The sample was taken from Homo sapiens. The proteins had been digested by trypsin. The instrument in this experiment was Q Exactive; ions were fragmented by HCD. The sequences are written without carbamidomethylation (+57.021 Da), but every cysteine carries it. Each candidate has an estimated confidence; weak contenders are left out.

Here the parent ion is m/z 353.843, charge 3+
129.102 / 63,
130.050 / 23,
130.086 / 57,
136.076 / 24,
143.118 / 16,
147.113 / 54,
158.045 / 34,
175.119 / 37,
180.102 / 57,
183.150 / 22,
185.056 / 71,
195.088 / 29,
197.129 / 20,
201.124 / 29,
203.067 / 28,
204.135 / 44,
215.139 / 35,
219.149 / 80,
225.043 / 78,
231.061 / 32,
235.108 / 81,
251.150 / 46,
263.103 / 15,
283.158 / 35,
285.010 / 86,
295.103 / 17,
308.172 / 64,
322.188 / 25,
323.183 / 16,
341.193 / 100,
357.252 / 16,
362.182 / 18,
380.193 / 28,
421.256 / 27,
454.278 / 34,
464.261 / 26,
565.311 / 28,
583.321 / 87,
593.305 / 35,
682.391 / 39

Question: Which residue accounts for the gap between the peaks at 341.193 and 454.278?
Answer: gap=113.085; residue=leucine or isoleucine (L/I); residue mass=113.084

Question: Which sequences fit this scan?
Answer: DDFVEIHGK (confidence 99%)

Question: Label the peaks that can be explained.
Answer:
ion	m/z
y3	341.193
y5	583.321
int(IHG)	308.172
y1-H2O	129.102
y1-NH3	130.086
y1	147.113
y2	204.135
y6	682.391
y5-H2O^2	283.158
y4	454.278
b2	231.061
y5-H2O	565.311
a2	203.067
int(EIH)	380.193
int(EIH-H2O)	362.182
y3-H2O	323.183

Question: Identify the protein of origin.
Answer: Alpha-crystallin A chain (CRYAA, P02489), residues 91 to 99.

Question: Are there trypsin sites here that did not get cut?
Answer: It has none.

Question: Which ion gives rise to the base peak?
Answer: What appears at m/z 341.193 is y3, namely the last 3 residues (HGK), charge 1+.